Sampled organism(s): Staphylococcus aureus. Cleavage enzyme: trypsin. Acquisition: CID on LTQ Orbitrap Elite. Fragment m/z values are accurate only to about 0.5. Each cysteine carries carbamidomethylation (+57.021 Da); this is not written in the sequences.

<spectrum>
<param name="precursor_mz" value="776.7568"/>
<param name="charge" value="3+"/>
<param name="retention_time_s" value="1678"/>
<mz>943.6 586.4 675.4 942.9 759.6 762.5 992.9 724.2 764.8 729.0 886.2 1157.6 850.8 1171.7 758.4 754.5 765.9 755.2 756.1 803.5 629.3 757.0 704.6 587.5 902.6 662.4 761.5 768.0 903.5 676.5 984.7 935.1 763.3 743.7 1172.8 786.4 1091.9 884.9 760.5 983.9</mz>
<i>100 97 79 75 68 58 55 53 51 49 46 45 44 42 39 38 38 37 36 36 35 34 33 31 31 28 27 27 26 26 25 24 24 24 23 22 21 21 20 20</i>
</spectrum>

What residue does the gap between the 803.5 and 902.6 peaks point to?
The residue mass of valine (V) is 99.1, which matches the gap of 99.1.

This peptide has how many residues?
Residue count: 23.

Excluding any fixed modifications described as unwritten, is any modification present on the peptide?
No, none.

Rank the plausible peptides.
TGWVNAKDLTAPTAVKPTTSAAK (confident)

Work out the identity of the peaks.
586.4 -> y12^2, 629.3 -> b6, 662.4 -> y20^3, 675.4 -> y7, 676.5 -> y7 13C, 724.2 -> y21^3, 729.0 -> y15^2, 786.4 -> y16^2 or y8-NH3, 803.5 -> y8, 850.8 -> y17^2, 886.2 -> y18^2, 902.6 -> y9, 942.9 -> y19^2, 992.9 -> y20^2, 1091.9 -> b22^2, 1157.6 -> b11, 1171.7 -> y12, 1172.8 -> y12 13C

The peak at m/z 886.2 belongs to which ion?
The signal at m/z 886.2 corresponds to y18^2, namely the last 18 residues (AKDLTAPTAVKPTTSAAK), charge 2+.

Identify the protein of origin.
Bifunctional autolysin (atl, P0C5Z8), residues 922 to 944 (other genes whose proteins hold it: 16).